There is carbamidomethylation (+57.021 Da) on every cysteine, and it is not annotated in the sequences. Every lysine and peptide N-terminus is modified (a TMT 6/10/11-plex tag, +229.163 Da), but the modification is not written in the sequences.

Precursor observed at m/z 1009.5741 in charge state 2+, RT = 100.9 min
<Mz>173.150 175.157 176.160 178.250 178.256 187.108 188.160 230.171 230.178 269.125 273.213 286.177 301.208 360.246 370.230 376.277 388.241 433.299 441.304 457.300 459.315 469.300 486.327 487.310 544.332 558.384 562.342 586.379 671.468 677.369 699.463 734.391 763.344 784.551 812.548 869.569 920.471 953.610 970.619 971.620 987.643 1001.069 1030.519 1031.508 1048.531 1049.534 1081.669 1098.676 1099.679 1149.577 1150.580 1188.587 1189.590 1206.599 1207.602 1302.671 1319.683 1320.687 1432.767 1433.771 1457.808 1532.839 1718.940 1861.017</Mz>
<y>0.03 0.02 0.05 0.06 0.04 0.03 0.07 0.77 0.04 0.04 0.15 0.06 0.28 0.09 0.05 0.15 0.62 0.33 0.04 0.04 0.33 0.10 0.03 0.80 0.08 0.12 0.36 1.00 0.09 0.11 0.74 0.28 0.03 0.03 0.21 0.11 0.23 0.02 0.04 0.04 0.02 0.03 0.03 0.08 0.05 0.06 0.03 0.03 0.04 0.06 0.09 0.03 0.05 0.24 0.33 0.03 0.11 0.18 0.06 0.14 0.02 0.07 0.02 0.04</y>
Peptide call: ASVVLIGTQWGDEGK, firm
PTMs: only the fixed ones
Calculated monoisotopic mass: 2017.1250 Da
Backbone bonds with an ion: 14 of 14
From protein: Adenylosuccinate synthetase (purA, B8G0I5)
Residues: 2-16
Order taken from the database: none
Peaks accounted for: 586.38 = b4 | 487.31 = b3 | 230.17 = whole tag | 699.46 = b5 | 388.24 = b2 | 562.34 = y3 | 459.32 = a3 | 433.30 = y2 | 1207.60 = y9 iso1 | 734.39 = y5 | 301.21 = b1 | 1206.60 = y9 | 920.47 = y6 | 812.55 = b6 | 273.21 = a1 | 376.28 = y1 | 558.38 = a4 | 677.37 = y4 | 869.57 = b7 | 1319.68 = y10 | 469.30 = b3-H2O | 360.25 = a2 | 671.47 = a5 | 1031.51 = y7-NH3 | 544.33 = y3-H2O | 1432.77 = y11 | 1149.58 = y8 | 1049.53 = y7 iso1 | 286.18 = internal SVV | 370.23 = b2-H2O | 1048.53 = y7 | 971.62 = b8 iso1 | 970.62 = b8 | 1001.07 = precursor-NH3++ | 784.55 = a6 | 1188.59 = y9-H2O | 1030.52 = y7-H2O | 1098.68 = b9 | 187.11 = internal SV

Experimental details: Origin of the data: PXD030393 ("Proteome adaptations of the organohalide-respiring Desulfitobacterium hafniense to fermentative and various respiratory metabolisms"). Biological source: Desulfitobacterium hafniense DCB-2. Experimental condition: strain: DCB-2; material: cells; extract: OFF-Gel peptide fraction; fraction: 02. Enzyme: trypsin. The peptide ions were fragmented by HCD; the mass spectrometer was Orbitrap Fusion Lumos.